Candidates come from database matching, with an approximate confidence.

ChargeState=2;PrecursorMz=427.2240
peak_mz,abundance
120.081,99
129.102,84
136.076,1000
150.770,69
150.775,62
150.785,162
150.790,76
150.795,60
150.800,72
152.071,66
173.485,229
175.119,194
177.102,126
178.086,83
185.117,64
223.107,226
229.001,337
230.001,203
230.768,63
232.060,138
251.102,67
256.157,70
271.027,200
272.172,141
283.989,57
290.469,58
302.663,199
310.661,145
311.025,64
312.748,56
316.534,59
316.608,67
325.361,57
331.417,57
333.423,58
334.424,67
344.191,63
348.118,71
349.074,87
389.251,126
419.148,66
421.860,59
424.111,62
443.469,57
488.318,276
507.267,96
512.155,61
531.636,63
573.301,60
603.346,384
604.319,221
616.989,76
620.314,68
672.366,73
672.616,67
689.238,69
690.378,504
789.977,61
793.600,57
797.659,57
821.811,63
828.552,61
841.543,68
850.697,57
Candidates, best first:
1. YSDVLTR | 99%
Formula: C37H60N10O13 | Monoisotopic mass: 852.4341 Da | Precursor mass error: -0.8 ppm | Share of listed intensity explained: 37% | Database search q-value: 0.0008 | Protein: Uncharacterized protein (CHLRE_10g424850v5, A8IC90) | Location: 60-66
What each peak is:
- 136.076: imm Y
- 175.119: y1
- 223.107: a2
- 251.102: b2
- 348.118: b3-H2O
- 389.251: y3
- 488.318: y4
- 603.346: y5
- 672.366: y6-H2O
- 690.378: y6

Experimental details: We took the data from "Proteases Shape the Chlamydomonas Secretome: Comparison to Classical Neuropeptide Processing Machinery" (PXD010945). The sample originates from Chlamydomonas reinhardtii. The sample: material: soluble secretome of mating gametes; extract: SDS-PAGE gel slice, tryptic digest. Protein cleavage by trypsin. Instrument used: Orbitrap Fusion.